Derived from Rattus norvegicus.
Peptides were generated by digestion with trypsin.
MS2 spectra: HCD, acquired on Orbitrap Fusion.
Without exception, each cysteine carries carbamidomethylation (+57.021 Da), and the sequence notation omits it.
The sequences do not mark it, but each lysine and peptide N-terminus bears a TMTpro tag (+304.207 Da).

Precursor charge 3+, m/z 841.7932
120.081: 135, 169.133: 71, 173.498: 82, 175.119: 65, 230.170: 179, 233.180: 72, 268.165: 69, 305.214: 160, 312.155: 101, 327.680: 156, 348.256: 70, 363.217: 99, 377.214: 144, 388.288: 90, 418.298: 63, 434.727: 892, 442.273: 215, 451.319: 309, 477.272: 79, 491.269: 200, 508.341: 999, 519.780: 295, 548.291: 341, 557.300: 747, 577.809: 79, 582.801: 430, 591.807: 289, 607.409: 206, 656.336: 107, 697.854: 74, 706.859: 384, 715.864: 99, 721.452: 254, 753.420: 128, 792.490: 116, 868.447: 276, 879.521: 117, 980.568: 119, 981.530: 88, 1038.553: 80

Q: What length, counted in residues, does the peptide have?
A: 19 amino acid residues.

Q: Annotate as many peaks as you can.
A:
  120.081 Imm-F
  305.214 cleaved tag
  312.155 int DPV
  327.680 b3++
  377.214 b4++
  434.727 b5++
  442.273 b1+
  451.319 y1+
  491.269 b6++
  508.341 y2+
  519.780 b7++
  548.291 b8++
  557.300 b2+
  582.801 b9-H2O++
  591.807 b9++
  607.409 y3+
  656.336 b10-H2O++
  706.859 b11-H2O++
  715.864 b11++
  721.452 y4+
  753.420 b4+
  792.490 y5+
  868.447 b5+
  879.521 y6+
  980.568 y7+
  981.530 b6+
  1038.553 b7+

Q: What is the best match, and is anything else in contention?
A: HDPVDLGGSFTLTSANVGK
Conf.: 99%
Other candidates: none

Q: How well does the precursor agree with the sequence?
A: theoretical_mz=841.7948; error=-1.9 ppm.

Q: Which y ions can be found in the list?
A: y1, y2, y3, y4, y5, y6 and y7.

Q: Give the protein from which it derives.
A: PH domain leucine-rich repeat protein phosphatase 1 (Phlpp1, Q9WTR8), residues 1235 to 1253; number of other genes with the same peptide: 1.

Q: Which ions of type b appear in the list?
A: b1, b2, b3, b4, b5, b6, b7, b8, b9 and b11.